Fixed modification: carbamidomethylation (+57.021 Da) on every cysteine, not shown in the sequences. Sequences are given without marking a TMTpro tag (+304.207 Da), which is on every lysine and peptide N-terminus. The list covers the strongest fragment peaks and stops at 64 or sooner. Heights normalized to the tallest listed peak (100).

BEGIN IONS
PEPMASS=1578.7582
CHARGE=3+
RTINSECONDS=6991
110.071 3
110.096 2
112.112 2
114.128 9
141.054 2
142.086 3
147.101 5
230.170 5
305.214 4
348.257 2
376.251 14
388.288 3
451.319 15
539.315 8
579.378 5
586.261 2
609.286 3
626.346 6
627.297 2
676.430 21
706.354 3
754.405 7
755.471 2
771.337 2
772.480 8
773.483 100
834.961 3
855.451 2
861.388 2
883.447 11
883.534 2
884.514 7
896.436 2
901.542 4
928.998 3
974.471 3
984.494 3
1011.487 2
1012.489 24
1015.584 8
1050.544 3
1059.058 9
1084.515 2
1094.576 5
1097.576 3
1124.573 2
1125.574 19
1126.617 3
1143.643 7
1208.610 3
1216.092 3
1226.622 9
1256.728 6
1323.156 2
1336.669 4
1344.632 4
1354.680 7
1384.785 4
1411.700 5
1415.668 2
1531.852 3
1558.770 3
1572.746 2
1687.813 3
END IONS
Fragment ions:
451.319 → y1
579.378 → y2
676.430 → y3
773.483 → y4
901.542 → y5
1015.584 → y6
1143.643 → y7
1256.728 → y8
1384.785 → y9
1531.852 → y10
834.961 → y11 2+
928.998 → y13 2+
1059.058 → y15 2+
1094.576 → y16 2+
1216.092 → y17 2+
1323.156 → y19 2+
376.251 → b1
539.315 → b2
626.346 → b3
754.405 → b4
883.447 → b5
1012.489 → b6
1125.574 → b7
1226.622 → b8
1354.680 → b9
1411.700 → b10
1558.770 → b11
1687.813 → b12
755.471 → y4-H2O
884.514 → y5-NH3
1126.617 → y7-NH3
1050.544 → y15-NH3 2+
1208.610 → b8-H2O
1336.669 → b9-H2O
348.257 → a1
855.451 → a5
984.494 → a6
1097.576 → a7
1572.746 → precursor-H2O 3+
586.261 → internal PYSTH
110.071 → H immonium
305.214 → cleaved tag
Best candidate: AYSQEEITQGFEETGDTLY[Phospho]APYSTHFQLQNQPPQK
Estimated confidence: 95%
Modified residues: phosphorylation on Y19; Error: +1.4 ppm; Matched intensity: 83%; From protein: Retinoic acid-induced protein 3 (GPRC5A, Q8NFJ5); Taxon: Homo sapiens; Neutral mass: 4733.253 Da; Residues whose order the peaks leave open: E13-D16, T17-L18, P21-Y22, S23-T24

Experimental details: Taxonomy: Homo sapiens. The sample: strain: Panc 04.03; material: pancreatic cancer cells. Proteolysis was carried out with trypsin. Note that the data were acquired on Orbitrap Exploris 480 with HCD fragmentation.